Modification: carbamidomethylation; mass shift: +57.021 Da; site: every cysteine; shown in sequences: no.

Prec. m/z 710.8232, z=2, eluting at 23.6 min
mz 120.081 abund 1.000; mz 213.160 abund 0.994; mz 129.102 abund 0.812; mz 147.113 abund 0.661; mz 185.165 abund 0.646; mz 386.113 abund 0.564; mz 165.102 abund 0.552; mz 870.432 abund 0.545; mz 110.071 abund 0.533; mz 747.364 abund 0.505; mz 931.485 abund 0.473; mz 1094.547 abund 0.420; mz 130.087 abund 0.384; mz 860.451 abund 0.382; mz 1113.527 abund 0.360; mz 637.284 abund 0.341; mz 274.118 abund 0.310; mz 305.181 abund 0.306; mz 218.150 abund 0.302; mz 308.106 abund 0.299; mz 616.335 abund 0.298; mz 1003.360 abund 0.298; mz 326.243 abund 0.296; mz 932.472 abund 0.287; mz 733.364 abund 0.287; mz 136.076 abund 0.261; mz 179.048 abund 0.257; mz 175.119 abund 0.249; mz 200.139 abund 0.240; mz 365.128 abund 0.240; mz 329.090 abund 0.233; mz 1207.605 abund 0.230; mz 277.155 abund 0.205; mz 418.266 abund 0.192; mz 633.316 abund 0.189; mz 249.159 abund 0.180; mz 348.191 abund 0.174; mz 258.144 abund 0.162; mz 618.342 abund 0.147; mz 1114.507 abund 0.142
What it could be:
- FCGWHDAELSAK, secure, 99%
Chemical formula: C63H89N17O19S | Theoretical neutral mass: 1419.6241 Da | Error: +5.4 ppm | Intensity explained: 43% | Bonds covered: 9 of 11 | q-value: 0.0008 | Neutral mass: 1419.632 Da | Order not fixed by the main ion series: H5-D6, A7-E8
Peak assignments:
  110.071 imm H
  120.081 imm F
  129.102 y1-18
  130.087 y1-17
  147.113 y1
  200.139 y2-18
  218.150 y2
  305.181 y3
  308.106 b2
  365.128 b3
  418.266 y4
  618.342 y6
  637.284 y11^2+
  870.432 y8
  1113.527 y10

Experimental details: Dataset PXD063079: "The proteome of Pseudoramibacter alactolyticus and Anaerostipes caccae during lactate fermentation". Organisms in this study: Anaerostipes caccae and Pseudoramibacter alactolyticus. Sample details: material: cells; time: mid-exponential phase. The enzyme used for digestion was trypsin. For these measurements the instrument was Q Exactive and fragmentation was done by HCD.